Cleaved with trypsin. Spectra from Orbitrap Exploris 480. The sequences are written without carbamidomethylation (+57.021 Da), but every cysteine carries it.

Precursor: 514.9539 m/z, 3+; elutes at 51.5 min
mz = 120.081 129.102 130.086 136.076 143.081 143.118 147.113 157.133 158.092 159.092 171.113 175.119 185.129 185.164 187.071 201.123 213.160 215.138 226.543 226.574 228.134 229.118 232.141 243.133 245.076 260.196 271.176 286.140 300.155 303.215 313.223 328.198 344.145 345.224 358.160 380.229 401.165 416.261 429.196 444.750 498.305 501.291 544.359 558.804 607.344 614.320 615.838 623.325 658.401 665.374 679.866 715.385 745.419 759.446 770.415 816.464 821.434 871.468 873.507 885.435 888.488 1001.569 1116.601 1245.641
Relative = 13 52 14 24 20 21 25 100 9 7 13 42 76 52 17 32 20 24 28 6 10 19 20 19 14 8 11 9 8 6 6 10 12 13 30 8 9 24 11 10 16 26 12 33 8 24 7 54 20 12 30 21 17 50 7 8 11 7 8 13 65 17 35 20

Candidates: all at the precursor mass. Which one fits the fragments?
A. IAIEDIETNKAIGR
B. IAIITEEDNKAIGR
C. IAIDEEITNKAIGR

Answer: A
Matches among the b and y ions: 19 for A, 12 for B and 15 for C.

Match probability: 99%
What each peak is: int. IG-CO = 143.118, a2 = 157.133, y1-NH3 = 158.092, int. IG = 171.113, y1 = 175.119, b2 = 185.129, int. DI-CO = 201.123, int. IE-CO = 215.138, int. DI = 229.118, y2 = 232.141, int. IE = 243.133, int. ED = 245.076, int. KAI = 313.223, y3-NH3 = 328.198, y3 = 345.224, int. IED = 358.160, y7++ = 380.229, y4 = 416.261, int. AIED = 429.196, y8++ = 444.750, y9++ = 501.291, y5 = 544.359, y10++ = 558.804, y11-H2O++ = 614.320, y11++ = 623.325, y6 = 658.401, y12++ = 679.866, y13++ = 715.385, y7 = 759.446, y8-NH3 = 871.468, y8 = 888.488, y9 = 1001.569, y10 = 1116.601, y11 = 1245.641